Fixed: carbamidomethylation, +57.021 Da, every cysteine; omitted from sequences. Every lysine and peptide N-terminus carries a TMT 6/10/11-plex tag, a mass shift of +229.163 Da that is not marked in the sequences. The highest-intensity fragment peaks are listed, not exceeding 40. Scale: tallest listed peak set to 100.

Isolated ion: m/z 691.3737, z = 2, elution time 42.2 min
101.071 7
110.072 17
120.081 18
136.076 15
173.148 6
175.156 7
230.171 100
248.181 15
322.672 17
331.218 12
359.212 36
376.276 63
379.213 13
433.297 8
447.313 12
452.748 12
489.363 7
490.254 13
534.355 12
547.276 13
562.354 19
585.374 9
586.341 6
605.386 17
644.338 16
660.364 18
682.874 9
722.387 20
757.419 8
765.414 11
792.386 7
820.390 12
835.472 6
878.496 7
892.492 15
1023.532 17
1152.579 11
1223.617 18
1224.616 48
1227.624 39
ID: EMGLCWK (secure, 99%)
Modified residues: only the fixed ones; Molecular formula: C56[13C]8H102N12[15N]2O15S2; Explained intensity: 48%; Protein's organism: Rattus norvegicus; Order not fixed by the main ion series: none
Marked peaks: 230.17 whole tag | 331.22 a1 | 359.21 b1 | 376.28 y1 | 490.25 b2 | 547.28 b3 | 562.35 y2 | 660.36 b4 | 722.39 y3 | 820.39 b5 | 835.47 y4 | 892.49 y5 | 1023.53 y6

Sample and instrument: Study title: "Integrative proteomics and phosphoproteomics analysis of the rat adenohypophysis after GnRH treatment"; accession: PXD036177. The sample material stems from Rattus norvegicus. Adenohypophysis lysed in 8 M urea, reduced, alkylated, trypsin digested, TMT labelled, high-pH reverse-phase fractionated, IMAC phosphopeptide enrichment; EASY-nLC 1200 nanoLC coupled to Q Exactive HF-X, DDA, MaxQuant. Experimental condition: material: adenohypophysis; multiplexed conditions: negative control and GnRH (gonadorelin) treated. The digesting enzyme was trypsin. Ions fragmented via HCD.